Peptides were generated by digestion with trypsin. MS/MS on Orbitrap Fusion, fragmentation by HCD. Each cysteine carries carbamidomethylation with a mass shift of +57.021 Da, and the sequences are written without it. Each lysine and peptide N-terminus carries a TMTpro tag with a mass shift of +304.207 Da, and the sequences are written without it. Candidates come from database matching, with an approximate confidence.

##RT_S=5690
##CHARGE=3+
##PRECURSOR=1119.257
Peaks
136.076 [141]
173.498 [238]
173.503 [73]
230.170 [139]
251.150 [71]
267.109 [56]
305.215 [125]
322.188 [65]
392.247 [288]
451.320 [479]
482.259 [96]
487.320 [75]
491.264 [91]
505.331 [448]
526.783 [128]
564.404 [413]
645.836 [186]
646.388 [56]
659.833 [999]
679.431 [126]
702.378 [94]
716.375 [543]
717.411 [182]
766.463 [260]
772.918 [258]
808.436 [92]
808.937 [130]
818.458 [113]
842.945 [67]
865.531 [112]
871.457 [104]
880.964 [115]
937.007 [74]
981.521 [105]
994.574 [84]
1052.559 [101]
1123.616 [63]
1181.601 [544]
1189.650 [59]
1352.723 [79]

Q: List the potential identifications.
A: SIPDTYAEHLIASGLMTQEEVSDIK (0.99)

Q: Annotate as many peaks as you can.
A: 659.83 b9 2+; 1181.60 b8; 716.38 b10 2+; 451.32 y1; 505.33 b2; 564.40 y2; 392.25 b1; 766.46 y4; 772.92 b11 2+; 717.41 b4; 136.08 imm(Y); 808.94 b12 2+ iso1; 679.43 y3; 305.22 tag ion; 818.46 b5; 865.53 y5; 981.52 b6; 871.46 b14-H2O 2+; 1052.56 b7; 808.44 b12 2+; 994.57 y6; 1352.72 y9; 487.32 b2-H2O; 937.01 b15 2+; 251.15 int(HL); 842.95 b13-H2O 2+; 1123.62 y7; 267.11 int(EH)

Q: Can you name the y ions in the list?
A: y1, y2, y3, y4, y5, y6, y7 and y9.

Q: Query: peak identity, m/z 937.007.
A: The peak at m/z 937.007 is the ion b15 2+, which here means the first 15 residues (SIPDTYAEHLIASGL), charge 2+.

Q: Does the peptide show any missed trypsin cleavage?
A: None present.